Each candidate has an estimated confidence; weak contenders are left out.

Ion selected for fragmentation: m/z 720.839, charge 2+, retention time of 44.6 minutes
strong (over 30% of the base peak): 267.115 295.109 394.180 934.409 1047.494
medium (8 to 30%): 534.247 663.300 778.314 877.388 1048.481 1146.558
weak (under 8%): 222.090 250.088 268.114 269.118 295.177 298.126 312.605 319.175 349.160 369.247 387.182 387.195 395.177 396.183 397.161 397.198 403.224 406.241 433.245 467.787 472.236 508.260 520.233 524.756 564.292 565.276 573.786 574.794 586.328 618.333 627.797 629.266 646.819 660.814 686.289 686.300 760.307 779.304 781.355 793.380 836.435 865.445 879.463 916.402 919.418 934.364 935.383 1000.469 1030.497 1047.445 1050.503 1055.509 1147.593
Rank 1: MYVIGVDEFHCK
Assignment confidence: very strong
Mods: none
Formula: C65H97N15O18S2
Calculated monoisotopic mass: 1439.6577 Da
Share of listed intensity explained: 69%
Protein match: pyruvate synthase (NEF87_002875, A0ABY6HSU5)
Location: 285-296
Protein's organism: Candidatus Lokiarchaeum
Neutral mass: 1439.663 Da
Residues the ladder does not order: M1-Y2, H10-K12
Peak assignments:
  387.182 y3
  534.247 y4
  663.300 y5
  778.314 y6
  877.388 y7
  934.409 y8
  1047.494 y9
  1146.558 y10
  573.786 y10²⁺
  295.109 b2
  394.180 b3
  564.292 b5
  760.307 y6-H2O
  916.402 y8-H2O
  565.276 y10-NH3²⁺
  267.115 a2
  369.247 internal-VIGV
  433.245 internal-YVIG

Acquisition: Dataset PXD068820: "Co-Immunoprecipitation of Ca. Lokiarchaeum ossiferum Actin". The sample analysed here came from Candidatus Lokiarchaeum ossiferum. The sample: material: formaldehyde-crosslinked cell lysate; treatment: anti-Lokiactin antibody pull-down; extract: immunoprecipitation, on-bead digest. Enzyme: trypsin. The spectra were recorded on timsTOF HT.